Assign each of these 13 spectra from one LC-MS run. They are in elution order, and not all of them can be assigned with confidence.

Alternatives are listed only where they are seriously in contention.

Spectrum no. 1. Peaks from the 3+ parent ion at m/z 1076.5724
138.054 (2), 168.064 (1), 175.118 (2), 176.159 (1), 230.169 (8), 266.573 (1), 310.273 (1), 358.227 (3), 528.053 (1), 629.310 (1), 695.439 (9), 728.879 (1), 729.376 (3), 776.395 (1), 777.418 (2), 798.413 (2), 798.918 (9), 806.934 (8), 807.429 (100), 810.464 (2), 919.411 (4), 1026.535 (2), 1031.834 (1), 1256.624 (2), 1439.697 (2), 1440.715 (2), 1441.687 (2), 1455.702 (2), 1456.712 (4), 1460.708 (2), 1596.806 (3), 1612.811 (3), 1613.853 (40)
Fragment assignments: nothing assigned
Peptide call: unidentified

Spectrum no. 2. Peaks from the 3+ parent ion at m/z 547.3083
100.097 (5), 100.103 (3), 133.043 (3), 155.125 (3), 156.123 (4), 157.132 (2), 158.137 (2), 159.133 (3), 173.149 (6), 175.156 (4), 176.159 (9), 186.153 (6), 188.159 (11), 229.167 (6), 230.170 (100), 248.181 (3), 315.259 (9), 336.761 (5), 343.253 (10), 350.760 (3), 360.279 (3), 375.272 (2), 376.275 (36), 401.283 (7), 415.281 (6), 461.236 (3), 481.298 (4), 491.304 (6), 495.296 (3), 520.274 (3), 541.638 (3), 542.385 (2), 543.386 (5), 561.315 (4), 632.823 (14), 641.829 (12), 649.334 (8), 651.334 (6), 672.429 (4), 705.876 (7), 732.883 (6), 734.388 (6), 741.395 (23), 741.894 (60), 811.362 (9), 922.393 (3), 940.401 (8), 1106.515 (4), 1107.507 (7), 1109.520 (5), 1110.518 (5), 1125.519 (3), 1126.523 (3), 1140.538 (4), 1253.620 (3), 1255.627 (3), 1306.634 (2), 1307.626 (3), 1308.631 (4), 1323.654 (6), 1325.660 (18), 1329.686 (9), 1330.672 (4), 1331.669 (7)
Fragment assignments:
m/z 133.043: immonium C(cam)
m/z 230.170: cleaved tag
m/z 315.259: a1
m/z 343.253: b1
m/z 350.760: b2++
m/z 376.275: y1
m/z 415.281: b3++
m/z 491.304: y2
m/z 495.296: b4++
m/z 541.638: precursor-NH3+++
m/z 632.823: b6++
m/z 649.334: y6++
m/z 651.334: y3
m/z 811.362: y4
m/z 922.393: y5-H2O
m/z 940.401: y5
Peptide call: (+229.16)-LK(+229.16)EC(+57.02)C(+57.02)DK(+229.16), probability 0.99

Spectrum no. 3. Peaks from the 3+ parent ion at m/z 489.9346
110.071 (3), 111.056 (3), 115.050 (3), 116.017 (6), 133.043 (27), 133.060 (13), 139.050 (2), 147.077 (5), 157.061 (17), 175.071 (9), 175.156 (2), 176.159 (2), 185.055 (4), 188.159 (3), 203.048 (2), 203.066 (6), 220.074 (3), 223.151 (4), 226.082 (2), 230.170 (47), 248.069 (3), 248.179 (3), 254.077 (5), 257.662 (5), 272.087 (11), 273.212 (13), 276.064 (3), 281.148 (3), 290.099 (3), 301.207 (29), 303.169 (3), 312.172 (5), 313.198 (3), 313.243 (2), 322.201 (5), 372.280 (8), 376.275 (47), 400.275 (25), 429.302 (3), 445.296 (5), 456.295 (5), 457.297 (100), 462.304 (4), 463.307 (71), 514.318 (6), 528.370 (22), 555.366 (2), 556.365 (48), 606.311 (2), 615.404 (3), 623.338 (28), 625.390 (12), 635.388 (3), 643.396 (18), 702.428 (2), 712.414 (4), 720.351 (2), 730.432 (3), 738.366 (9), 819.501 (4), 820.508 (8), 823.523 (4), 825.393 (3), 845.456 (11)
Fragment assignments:
m/z 133.043: immonium C(cam)
m/z 147.077: internal-SS-CO
m/z 157.061: internal-SS-H2O
m/z 175.071: internal-SS
m/z 185.055: internal-SD-H2O
m/z 203.066: internal-SD
m/z 220.074: internal-C(+57.02)S-CO
m/z 223.151: y2-H2O++
m/z 230.170: cleaved tag
m/z 248.069: internal-C(+57.02)S
m/z 272.087: internal-SSD-H2O
m/z 273.212: a1
m/z 276.064: internal-DC(+57.02)
m/z 290.099: internal-SSD
m/z 301.207: b1
m/z 303.169: y3-H2O++
m/z 312.172: y3++
m/z 372.280: a2
m/z 376.275: y1
m/z 400.275: b2
m/z 429.302: a3
m/z 445.296: y2-H2O
m/z 457.297: b3
m/z 463.307: y2
m/z 528.370: a4
m/z 556.365: b4
m/z 606.311: y3-NH3
m/z 615.404: a5
m/z 623.338: y3
m/z 625.390: b5-H2O
m/z 643.396: b5
m/z 712.414: b6-H2O
m/z 720.351: y4-H2O
m/z 730.432: b6
m/z 738.366: y4
m/z 825.393: y5
m/z 845.456: b7
Peptide call: (+229.16)-AVGVSSDC(+57.02)SK(+229.16), probability 0.75; something else, probability 0.25

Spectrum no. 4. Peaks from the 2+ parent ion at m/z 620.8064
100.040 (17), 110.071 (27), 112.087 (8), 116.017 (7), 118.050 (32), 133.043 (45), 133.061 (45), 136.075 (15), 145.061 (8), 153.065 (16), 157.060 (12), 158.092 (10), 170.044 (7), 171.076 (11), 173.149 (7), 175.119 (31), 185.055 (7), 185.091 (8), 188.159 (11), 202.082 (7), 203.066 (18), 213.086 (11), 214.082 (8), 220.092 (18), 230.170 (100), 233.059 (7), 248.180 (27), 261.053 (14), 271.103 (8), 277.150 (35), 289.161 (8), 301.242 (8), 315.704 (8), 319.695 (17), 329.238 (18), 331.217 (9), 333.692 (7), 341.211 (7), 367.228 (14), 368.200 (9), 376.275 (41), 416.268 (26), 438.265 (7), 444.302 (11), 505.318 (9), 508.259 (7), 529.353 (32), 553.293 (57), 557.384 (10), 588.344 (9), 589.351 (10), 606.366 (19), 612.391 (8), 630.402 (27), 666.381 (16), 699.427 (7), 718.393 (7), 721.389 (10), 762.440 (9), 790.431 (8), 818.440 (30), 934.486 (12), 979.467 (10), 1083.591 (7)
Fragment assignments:
m/z 133.043: immonium C(cam)
m/z 133.061: y1
m/z 202.082: y2-H2O
m/z 203.066: y2-NH3
m/z 220.092: y2
m/z 230.170: cleaved tag
m/z 301.242: a1
m/z 329.238: b1
m/z 416.268: b2
m/z 529.353: b3
m/z 612.391: b4-H2O
m/z 630.402: b4
m/z 762.440: a5
m/z 790.431: b5
m/z 934.486: b7
Peptide call: (+229.16)-VSITC(+57.02)SGSSN, probability 0.99

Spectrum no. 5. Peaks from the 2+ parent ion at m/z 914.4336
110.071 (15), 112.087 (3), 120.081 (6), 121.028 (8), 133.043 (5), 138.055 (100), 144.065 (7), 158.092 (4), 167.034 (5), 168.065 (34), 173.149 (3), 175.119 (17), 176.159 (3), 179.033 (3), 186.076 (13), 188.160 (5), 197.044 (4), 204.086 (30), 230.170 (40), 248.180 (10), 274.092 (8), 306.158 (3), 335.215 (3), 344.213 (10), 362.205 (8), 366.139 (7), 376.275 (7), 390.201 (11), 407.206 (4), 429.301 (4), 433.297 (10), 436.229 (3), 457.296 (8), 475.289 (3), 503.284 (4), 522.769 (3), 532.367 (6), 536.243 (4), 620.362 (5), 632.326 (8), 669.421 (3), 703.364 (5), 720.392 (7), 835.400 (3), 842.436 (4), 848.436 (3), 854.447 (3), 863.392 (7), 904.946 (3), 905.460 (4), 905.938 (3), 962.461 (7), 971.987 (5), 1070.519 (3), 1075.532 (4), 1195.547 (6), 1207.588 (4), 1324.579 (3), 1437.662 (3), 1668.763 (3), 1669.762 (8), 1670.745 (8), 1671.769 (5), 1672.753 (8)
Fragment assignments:
m/z 112.087: immonium R-NH3
m/z 133.043: immonium C(cam)
m/z 158.092: y1-NH3
m/z 175.119: y1
m/z 230.170: cleaved tag
m/z 306.158: y2
m/z 362.205: a1
m/z 390.201: b1
m/z 407.206: y3
m/z 475.289: a2
m/z 503.284: b2
m/z 536.243: y4
m/z 632.326: b3
m/z 703.364: b4
m/z 835.400: a5
m/z 863.392: b5
m/z 962.461: b6
m/z 1075.532: b7
m/z 1195.547: y10
m/z 1324.579: y11
m/z 1437.662: y12
Peptide call: (+229.16)-C(+57.02)LEAC(+57.02)VISEETMR selected as M+1, probability 0.99

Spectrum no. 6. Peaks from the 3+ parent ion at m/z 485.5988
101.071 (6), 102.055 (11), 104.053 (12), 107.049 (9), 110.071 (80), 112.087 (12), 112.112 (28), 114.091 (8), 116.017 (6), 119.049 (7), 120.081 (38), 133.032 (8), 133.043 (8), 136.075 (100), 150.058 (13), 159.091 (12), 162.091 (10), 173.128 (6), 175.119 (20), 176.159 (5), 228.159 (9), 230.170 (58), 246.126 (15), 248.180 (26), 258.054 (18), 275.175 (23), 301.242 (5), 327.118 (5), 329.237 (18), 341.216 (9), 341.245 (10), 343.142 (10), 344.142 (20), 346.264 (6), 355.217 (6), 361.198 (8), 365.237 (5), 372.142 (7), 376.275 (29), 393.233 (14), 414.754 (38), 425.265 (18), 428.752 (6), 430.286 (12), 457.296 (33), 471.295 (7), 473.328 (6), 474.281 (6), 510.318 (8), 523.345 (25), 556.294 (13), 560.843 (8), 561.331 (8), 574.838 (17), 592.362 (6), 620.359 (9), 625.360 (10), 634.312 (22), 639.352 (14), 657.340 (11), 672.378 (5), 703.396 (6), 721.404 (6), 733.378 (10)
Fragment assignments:
m/z 101.071: immonium Q
m/z 112.087: immonium R-NH3
m/z 133.043: immonium C(cam)
m/z 136.075: immonium Y
m/z 159.091: immonium W
m/z 175.119: y1
m/z 230.170: cleaved tag
m/z 301.242: a1
m/z 329.237: b1
m/z 361.198: y2
m/z 457.296: b2
m/z 474.281: y3
m/z 592.362: a3
m/z 620.359: b3
m/z 634.312: y4
m/z 703.396: b4-H2O
m/z 721.404: b4
m/z 733.378: y5
Peptide call: (+229.16)-VQYTVC(+57.02)IWR selected as M+1, probability 0.99

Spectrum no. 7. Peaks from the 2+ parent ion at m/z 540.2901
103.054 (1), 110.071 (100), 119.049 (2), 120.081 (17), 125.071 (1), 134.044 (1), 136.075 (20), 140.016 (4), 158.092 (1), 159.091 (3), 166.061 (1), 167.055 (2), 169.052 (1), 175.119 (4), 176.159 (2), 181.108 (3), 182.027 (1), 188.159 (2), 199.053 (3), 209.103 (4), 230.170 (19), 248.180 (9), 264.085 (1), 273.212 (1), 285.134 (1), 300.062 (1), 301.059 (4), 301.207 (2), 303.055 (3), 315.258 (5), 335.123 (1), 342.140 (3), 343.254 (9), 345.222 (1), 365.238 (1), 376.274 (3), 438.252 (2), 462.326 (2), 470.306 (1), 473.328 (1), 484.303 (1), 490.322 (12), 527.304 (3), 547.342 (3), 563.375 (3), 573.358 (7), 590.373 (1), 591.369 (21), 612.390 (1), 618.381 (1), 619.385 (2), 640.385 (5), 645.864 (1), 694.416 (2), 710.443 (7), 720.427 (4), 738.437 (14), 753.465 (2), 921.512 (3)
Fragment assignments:
m/z 110.071: immonium H
m/z 120.081: immonium F
m/z 134.044: y1
m/z 181.108: internal-HA-CO
m/z 209.103: internal-HA
m/z 230.170: cleaved tag
m/z 285.134: internal-FH
m/z 315.258: a1
m/z 342.140: y3
m/z 343.254: b1
m/z 438.252: b5++
m/z 462.326: a2
m/z 490.322: b2
m/z 563.375: a3
m/z 573.358: b3-H2O
m/z 591.369: b3
m/z 710.443: a4
m/z 720.427: b4-H2O
m/z 738.437: b4
Peptide call: (+229.16)-LFTFHAD, probability 0.95

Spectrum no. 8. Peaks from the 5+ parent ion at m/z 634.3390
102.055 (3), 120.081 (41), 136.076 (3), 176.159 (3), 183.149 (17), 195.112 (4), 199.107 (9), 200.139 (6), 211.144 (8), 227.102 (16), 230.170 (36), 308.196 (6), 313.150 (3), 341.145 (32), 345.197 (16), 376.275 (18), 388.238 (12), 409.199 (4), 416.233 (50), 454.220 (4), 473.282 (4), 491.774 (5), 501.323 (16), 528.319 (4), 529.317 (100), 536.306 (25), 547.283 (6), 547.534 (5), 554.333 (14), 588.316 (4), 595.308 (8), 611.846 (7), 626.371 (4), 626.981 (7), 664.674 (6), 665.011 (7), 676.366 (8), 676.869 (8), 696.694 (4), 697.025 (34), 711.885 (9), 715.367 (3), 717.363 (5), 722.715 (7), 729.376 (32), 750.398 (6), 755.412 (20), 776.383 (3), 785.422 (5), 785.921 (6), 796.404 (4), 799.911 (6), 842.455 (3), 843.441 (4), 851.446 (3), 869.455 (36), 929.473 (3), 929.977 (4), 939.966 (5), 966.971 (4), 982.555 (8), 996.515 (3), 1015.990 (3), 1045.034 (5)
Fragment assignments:
m/z 102.055: immonium E
m/z 120.081: immonium F
m/z 183.149: internal-IP-CO
m/z 195.112: internal-PP
m/z 199.107: internal-PE-CO
m/z 211.144: internal-IP
m/z 227.102: internal-PE
m/z 230.170: cleaved tag
m/z 308.196: internal-LPP
m/z 341.145: internal-PEN
m/z 345.197: b1
m/z 376.275: y1
m/z 388.238: a2
m/z 416.233: b2
m/z 501.323: a3
m/z 529.317: b3
m/z 536.306: y2
m/z 554.333: y5++
m/z 588.316: internal-DK(+229.16)D
m/z 611.846: y6++
m/z 626.371: b4
m/z 626.981: y12+++
m/z 664.674: y13+++
m/z 665.011: y13+++ iso1
m/z 676.366: y7++
m/z 676.869: y7++ iso1
m/z 697.025: y14+++
m/z 711.885: y8++
m/z 717.363: internal-EDK(+229.16)D
m/z 729.376: y15+++
m/z 750.398: y4
m/z 755.412: b5
m/z 785.422: y9++
m/z 785.921: y9++ iso1
m/z 851.446: b6-H2O
m/z 869.455: b6
m/z 939.966: y12++
m/z 996.515: y13++
m/z 1045.034: y14++
Peptide call: (+229.16)-DAIPENLPPLTADFAEDK(+229.16)DVC(+57.02)K(+229.16) with a sodium ion in place of a proton (+21.982 Da); the site is not settled, probability 0.90

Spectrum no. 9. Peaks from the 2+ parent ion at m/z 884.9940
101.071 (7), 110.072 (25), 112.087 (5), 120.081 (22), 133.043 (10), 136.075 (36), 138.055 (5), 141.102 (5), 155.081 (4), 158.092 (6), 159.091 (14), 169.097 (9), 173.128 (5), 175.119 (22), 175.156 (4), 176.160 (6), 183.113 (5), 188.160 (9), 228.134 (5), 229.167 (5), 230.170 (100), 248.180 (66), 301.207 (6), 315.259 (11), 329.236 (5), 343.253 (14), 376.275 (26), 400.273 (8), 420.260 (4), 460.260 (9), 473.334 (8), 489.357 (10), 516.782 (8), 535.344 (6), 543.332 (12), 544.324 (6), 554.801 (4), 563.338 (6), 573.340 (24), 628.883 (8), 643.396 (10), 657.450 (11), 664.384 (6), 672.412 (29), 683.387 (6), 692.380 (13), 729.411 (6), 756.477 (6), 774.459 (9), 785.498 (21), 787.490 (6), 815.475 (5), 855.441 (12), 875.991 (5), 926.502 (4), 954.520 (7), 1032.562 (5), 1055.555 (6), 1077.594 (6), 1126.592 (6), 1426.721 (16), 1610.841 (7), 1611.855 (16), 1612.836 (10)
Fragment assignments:
m/z 101.071: immonium Q
m/z 112.087: immonium R-NH3
m/z 136.075: immonium Y
m/z 158.092: y1-NH3
m/z 175.119: y1
m/z 230.170: cleaved tag
m/z 315.259: a1
m/z 343.253: b1
m/z 400.273: b2
m/z 535.344: a3
m/z 563.338: b3
m/z 643.396: y5
m/z 664.384: a4
m/z 692.380: b4
m/z 815.475: y7
m/z 855.441: b5
m/z 875.991: precursor-H2O++
m/z 954.520: b6
m/z 1055.555: b7
m/z 1077.594: y9
m/z 1126.592: b8
m/z 1426.721: y12
Peptide call: (+229.16)-LGYEYVTALQNLR, probability 0.99

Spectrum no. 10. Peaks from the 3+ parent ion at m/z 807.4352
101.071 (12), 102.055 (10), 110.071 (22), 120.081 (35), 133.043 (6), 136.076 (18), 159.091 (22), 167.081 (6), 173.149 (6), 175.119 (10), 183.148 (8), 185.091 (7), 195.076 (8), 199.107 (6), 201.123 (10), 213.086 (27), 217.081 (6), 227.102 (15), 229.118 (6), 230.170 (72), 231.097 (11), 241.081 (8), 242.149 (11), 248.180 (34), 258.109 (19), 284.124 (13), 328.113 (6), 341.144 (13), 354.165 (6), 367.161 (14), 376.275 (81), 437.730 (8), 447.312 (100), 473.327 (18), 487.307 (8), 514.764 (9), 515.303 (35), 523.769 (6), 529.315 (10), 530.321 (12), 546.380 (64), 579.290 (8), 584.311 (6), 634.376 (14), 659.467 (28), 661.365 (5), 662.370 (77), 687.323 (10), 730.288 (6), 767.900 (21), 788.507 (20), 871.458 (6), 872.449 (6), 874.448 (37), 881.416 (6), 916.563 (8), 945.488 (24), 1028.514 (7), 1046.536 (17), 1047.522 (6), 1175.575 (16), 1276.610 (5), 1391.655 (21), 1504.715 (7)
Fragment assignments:
m/z 101.071: immonium Q
m/z 102.055: immonium E
m/z 120.081: immonium F
m/z 185.091: internal-PD-CO
m/z 201.123: internal-DL-CO
m/z 213.086: internal-PD
m/z 217.081: internal-TD
m/z 229.118: internal-DL
m/z 230.170: cleaved tag
m/z 231.097: internal-TE
m/z 242.149: internal-LQ
m/z 258.109: internal-QE
m/z 284.124: internal-PDA
m/z 376.275: y1
m/z 437.730: b5++
m/z 447.312: y2
m/z 487.307: a2
m/z 514.764: b7-H2O++
m/z 515.303: b2
m/z 523.769: b7++
m/z 546.380: y3
m/z 579.290: b8-H2O++
m/z 634.376: a3
m/z 659.467: y4
m/z 662.370: b3
m/z 687.323: b10-H2O++
m/z 788.507: y5
m/z 871.458: y14-NH3++
m/z 874.448: b5
m/z 881.416: b13++
m/z 916.563: y6
m/z 945.488: b6
m/z 1028.514: b7-H2O
m/z 1046.536: b7
m/z 1175.575: b8
m/z 1276.610: b9
m/z 1391.655: b10
m/z 1504.715: b11
Peptide call: (+229.16)-GK(+100.02)FPDATETDLQELVAK(+229.16), probability 0.90

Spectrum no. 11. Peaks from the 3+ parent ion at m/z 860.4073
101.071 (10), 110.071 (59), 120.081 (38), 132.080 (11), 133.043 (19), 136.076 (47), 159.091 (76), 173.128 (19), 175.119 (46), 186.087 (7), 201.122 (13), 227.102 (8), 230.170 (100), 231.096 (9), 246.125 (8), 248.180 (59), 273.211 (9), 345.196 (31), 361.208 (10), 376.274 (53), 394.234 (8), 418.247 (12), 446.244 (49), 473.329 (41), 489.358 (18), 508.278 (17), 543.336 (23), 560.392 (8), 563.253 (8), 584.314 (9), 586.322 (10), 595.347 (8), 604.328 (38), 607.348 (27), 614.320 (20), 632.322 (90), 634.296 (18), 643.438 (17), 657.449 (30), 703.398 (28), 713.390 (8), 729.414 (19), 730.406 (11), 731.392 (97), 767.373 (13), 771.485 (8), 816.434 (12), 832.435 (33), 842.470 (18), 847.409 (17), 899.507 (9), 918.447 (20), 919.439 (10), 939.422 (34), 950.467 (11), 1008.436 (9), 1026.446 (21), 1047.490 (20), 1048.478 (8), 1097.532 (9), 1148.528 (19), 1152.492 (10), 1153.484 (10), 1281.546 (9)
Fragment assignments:
m/z 120.081: immonium F
m/z 133.043: immonium C(cam)
m/z 159.091: immonium W
m/z 175.119: y1
m/z 230.170: cleaved tag
m/z 361.208: b1
m/z 508.278: b2
m/z 563.253: y4
m/z 607.348: b3
m/z 634.296: y5
m/z 767.373: b4
m/z 847.409: y7
m/z 918.447: y8
m/z 939.422: b6
m/z 1008.436: b7-H2O
m/z 1026.446: b7
m/z 1047.490: y9
m/z 1148.528: y10
Peptide call: (+229.16)-MFVC(+57.02)GDSW(+15.99)SITEANVAC(+57.02)IDR selected as M+3, probability 0.80; something else, probability 0.20

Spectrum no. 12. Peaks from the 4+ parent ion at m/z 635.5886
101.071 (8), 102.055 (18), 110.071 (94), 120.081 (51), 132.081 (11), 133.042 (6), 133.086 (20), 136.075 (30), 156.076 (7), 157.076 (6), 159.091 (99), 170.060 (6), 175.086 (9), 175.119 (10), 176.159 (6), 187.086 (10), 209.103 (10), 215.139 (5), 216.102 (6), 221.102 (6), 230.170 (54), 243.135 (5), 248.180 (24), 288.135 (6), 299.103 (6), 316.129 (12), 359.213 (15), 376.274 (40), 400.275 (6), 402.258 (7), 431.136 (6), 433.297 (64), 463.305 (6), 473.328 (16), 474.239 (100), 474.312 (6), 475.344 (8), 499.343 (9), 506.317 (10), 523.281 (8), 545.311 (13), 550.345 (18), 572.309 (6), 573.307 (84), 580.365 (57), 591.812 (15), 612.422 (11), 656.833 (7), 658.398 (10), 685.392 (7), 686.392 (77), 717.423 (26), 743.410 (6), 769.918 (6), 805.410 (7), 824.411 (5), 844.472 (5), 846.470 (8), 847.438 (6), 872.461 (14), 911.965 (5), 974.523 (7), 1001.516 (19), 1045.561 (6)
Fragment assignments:
m/z 101.071: immonium Q
m/z 102.055: immonium E
m/z 110.071: immonium H
m/z 120.081: immonium F
m/z 159.091: immonium W
m/z 215.139: internal-EL-CO
m/z 230.170: cleaved tag
m/z 243.135: internal-EL
m/z 288.135: internal-WE-CO
m/z 316.129: internal-WE
m/z 359.213: b1
m/z 376.274: y1
m/z 433.297: y2
m/z 474.239: b2
m/z 523.281: y7++
m/z 545.311: a3
m/z 573.307: b3
m/z 580.365: y3
m/z 656.833: y9++
m/z 658.398: a4
m/z 686.392: b4
m/z 717.423: y4
m/z 769.918: y11++
m/z 844.472: a5
m/z 846.470: y5
m/z 847.438: b12++
m/z 872.461: b5
m/z 911.965: b13++
m/z 974.523: y6
m/z 1001.516: b6
m/z 1045.561: y7
Peptide call: (+229.16)-EDVIWELLNH(+15.99)AQEHFGK(+229.16), probability 0.55; something else, probability 0.45

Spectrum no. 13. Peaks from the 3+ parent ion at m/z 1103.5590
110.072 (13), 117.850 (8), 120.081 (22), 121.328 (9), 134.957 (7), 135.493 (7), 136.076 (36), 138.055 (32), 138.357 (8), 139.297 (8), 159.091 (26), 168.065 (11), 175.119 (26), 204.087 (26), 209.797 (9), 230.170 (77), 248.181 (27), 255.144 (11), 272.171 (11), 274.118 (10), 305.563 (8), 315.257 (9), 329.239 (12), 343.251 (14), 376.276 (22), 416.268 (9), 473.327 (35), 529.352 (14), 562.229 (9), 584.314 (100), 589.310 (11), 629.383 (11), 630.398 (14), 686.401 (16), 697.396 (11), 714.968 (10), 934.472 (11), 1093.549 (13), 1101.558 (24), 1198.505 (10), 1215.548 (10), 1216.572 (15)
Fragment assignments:
m/z 110.072: immonium H
m/z 136.076: immonium Y
m/z 159.091: immonium W
m/z 175.119: y1
m/z 230.170: cleaved tag
m/z 329.239: b1
m/z 416.268: b2
m/z 529.352: b3
m/z 630.398: b4
m/z 934.472: b7
m/z 1101.558: b19++
Peptide call: (+229.16)-VSITC(+57.02)SGSSSNIGRHGVSWYQQVPGSGLR selected as M+3, probability 0.55; (+229.16)-VSITC(+57.02)SGSSSNIGRHGVSWYQQ(+0.98)VPGSGLR selected as M+2, probability 0.15; (+229.16)-VSITC(+57.02)SGSSSNIGRHGVSWYQ(+0.98)QVPGSGLR selected as M+2, probability 0.10; (+229.16)-VSITC(+57.02)SGSSSN(+0.98)IGRHGVSWYQQVPGSGLR selected as M+2, probability 0.10

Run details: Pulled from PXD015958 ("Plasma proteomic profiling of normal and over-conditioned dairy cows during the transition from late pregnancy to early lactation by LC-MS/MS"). The sample under study is from Bos taurus. The study asks how the plasma proteome of dairy cows changes during the transition from late pregnancy to early lactation, and whether it differs between over-conditioned (high body condition score) and normal cows. Plasma from 5 cows per group at days -49, +7 and +21 relative to calving was measured by TMT 10plex quantitative proteomics, with a pooled internal standard in each plex. The sample: strain: Holstein; material: blood plasma. The protein sample was treated with trypsin for digestion. Instrument for these spectra: Q Exactive Plus.